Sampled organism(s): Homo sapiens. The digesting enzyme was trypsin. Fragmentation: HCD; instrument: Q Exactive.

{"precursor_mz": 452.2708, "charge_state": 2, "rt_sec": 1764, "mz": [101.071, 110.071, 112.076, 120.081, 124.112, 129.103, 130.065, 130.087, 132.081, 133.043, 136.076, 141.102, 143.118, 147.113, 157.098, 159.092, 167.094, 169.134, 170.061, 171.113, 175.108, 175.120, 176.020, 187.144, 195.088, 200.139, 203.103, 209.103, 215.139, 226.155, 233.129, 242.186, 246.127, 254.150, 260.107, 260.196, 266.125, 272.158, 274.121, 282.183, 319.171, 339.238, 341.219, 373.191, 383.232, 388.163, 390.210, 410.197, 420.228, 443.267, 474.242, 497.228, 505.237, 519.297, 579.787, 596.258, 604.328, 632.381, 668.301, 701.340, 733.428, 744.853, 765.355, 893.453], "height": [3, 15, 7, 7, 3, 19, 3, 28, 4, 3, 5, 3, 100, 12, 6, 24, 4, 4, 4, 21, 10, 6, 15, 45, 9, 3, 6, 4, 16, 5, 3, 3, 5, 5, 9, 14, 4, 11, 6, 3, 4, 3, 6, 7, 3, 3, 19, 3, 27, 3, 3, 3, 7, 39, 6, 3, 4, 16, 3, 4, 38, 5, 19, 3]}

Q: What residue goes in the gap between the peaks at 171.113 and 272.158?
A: Difference 101.045, in line with threonine (T) (residue mass 101.048).

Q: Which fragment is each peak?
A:
147.113,y1 +K
260.196,y2 +L
420.228,y3 +C[+57.0215]
519.297,y4 +V
632.381,y5 +L
733.428,y6 +T
171.113,b2 +GI
272.158,b3 +T
129.103,y1-H2O
130.087,y1-NH3
242.186,y2-H2O
254.150,b3-H2O
143.118,a2
443.267,precursor-H2O²⁺
187.144,internal IT-CO
215.139,internal IT
246.127,internal C[+57.0215]L-CO
260.107,internal VC[+57.0215]
274.121,internal C[+57.0215]L
373.191,internal LVC[+57.0215]
474.242,internal TLVC[+57.0215]
133.043,immonium C(cam)

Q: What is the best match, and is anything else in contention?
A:
- GITLVC[+57.0215]LK (prob. 99%)

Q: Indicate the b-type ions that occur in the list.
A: b2 and b3.